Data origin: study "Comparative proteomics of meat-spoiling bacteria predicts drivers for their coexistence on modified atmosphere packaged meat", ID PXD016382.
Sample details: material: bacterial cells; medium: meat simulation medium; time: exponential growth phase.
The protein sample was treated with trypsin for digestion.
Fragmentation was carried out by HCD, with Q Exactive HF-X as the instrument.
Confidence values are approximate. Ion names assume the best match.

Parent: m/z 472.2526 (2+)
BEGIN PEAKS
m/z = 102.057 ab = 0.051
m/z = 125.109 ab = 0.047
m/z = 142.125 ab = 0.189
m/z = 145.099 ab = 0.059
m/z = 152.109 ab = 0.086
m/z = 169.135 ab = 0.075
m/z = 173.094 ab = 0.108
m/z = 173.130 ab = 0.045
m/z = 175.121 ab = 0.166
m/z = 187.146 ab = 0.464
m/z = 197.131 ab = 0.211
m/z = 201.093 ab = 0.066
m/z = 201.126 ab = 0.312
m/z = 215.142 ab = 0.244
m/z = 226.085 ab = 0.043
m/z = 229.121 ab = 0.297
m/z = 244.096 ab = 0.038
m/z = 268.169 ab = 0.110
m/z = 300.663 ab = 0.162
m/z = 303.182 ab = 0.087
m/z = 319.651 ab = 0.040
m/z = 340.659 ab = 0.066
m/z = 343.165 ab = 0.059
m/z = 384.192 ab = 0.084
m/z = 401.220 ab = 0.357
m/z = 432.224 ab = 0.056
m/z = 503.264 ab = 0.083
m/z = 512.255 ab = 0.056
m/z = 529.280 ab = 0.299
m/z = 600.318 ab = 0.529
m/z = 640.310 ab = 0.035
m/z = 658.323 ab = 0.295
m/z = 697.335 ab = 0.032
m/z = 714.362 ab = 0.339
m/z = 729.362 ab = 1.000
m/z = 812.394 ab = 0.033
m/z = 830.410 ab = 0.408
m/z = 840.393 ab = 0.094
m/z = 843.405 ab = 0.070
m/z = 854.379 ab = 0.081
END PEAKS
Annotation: 102.057 is imm E | 145.099 is internal TA-CO | 173.094 is internal TA | 175.121 is y1 | 187.146 is a2 | 197.131 is b2-H2O | 215.142 is b2 | 268.169 is b3-H2O | 384.192 is y3-NH3 | 401.220 is y3 | 512.255 is y4-NH3 | 529.280 is y4 | 640.310 is y5-H2O | 658.323 is y5 | 729.362 is y6 | 812.394 is y7-H2O | 830.410 is y7
Proposed peptide: LTAEQPER 0.99
Calculated mass: 942.4771 Da
Intensity explained: 58%
Backbone bonds with an ion: 6 of 7